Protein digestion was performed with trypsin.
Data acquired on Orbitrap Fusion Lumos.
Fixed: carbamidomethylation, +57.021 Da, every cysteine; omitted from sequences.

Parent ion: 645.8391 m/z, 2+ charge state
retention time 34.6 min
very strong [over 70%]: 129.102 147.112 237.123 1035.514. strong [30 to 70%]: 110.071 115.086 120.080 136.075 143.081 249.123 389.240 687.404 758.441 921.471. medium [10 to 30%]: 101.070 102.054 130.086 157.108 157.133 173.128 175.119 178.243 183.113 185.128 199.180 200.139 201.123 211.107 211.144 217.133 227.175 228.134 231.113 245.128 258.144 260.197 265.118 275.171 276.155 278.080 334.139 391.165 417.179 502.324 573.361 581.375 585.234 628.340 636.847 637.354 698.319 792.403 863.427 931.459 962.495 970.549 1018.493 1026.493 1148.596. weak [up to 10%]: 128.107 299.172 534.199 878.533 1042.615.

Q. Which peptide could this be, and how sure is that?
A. {"AALNM[+31.9898]ANALLEK": 0.90}

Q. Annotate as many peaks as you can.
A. 147.112 is y1; 276.155 is y2; 389.240 is y3; 502.324 is y4; 573.361 is y5; 687.404 is y6; 758.441 is y7; 921.471 is y8; 1035.514 is y9; 1148.596 is y10; 143.081 is b2; 129.102 is y1-18; 130.086 is y1-17; 258.144 is y2-18; 1018.493 is y9-17; 115.086 is a2; 299.172 is internal ALN; 391.165 is internal LNM[+31.9898]; 102.054 is E immonium

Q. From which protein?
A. Glutamate synthase (NADPH), homotetrameric (gltA, A0A2M8M717), residues 773 to 784 (other genes whose proteins hold it: 3).